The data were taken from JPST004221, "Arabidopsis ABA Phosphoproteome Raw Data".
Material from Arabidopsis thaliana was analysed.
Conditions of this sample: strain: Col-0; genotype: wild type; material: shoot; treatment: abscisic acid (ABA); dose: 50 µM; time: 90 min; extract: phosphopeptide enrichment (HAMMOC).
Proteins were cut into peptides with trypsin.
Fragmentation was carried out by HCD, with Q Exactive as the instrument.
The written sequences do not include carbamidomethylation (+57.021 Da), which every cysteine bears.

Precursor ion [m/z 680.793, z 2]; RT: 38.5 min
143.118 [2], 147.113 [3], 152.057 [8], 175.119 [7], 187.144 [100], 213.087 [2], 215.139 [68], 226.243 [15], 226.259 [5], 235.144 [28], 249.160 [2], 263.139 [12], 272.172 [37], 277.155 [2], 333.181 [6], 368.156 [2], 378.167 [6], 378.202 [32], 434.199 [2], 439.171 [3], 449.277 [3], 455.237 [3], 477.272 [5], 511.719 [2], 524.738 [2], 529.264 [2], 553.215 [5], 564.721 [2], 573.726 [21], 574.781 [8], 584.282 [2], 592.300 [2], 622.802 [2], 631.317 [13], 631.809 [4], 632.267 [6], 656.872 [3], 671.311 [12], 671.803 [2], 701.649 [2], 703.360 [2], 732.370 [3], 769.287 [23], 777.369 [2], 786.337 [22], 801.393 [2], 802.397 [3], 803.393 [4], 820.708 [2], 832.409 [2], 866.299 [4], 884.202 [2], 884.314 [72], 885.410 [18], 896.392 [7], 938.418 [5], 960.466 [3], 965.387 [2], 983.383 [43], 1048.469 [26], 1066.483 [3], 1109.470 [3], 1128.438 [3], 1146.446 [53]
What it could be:
- TLYVDSENS[Phospho]PR - 0.99
Elemental formula: C54H86N15O24P
Monoisotopic mass: 1359.5708 Da
Cleavages seen: 8 of 10
Observed mass: 1359.571 Da
Residues the ladder does not order: T1-L2, S6-E7
Peak annotations:
143.118 [2] unassigned, 147.113 [3] unassigned, 152.057 [8] unassigned, 175.119 [7] y1, 187.144 [100] a2, 213.087 [2] unassigned, 215.139 [68] b2, 226.243 [15] unassigned, 226.259 [5] unassigned, 235.144 [28] internal YV-CO, 249.160 [2] internal LY-CO, 263.139 [12] internal YV, 272.172 [37] y2, 277.155 [2] internal LY, 333.181 [6] unassigned, 368.156 [2] unassigned, 378.167 [6] internal YVD, 378.202 [32] b3, 434.199 [2] unassigned, 439.171 [3] y3, 449.277 [3] a4, 455.237 [3] y4-H3PO4, 477.272 [5] b4, 511.719 [2] unassigned, 524.738 [2] y9-H3PO4++, 529.264 [2] unassigned, 553.215 [5] y4, 564.721 [2] y9-H2O++, 573.726 [21] y9++, 574.781 [8] unassigned, 584.282 [2] y5-H3PO4, 592.300 [2] b5, 622.802 [2] unassigned, 631.317 [13] unassigned, 631.809 [4] precursor-H3PO4++, 632.267 [6] unassigned, 656.872 [3] unassigned, 671.311 [12] y6-H3PO4, 671.803 [2] unassigned, 701.649 [2] unassigned, 703.360 [2] unassigned, 732.370 [3] unassigned, 769.287 [23] y6, 777.369 [2] unassigned, 786.337 [22] y7-H3PO4, 801.393 [2] unassigned, 802.397 [3] unassigned, 803.393 [4] unassigned, 820.708 [2] unassigned, 832.409 [2] unassigned, 866.299 [4] y7-H2O, 884.202 [2] unassigned, 884.314 [72] y7, 885.410 [18] y8-H3PO4, 896.392 [7] unassigned, 938.418 [5] unassigned, 960.466 [3] unassigned, 965.387 [2] unassigned, 983.383 [43] y8, 1048.469 [26] y9-H3PO4, 1066.483 [3] unassigned, 1109.470 [3] unassigned, 1128.438 [3] y9-H2O, 1146.446 [53] y9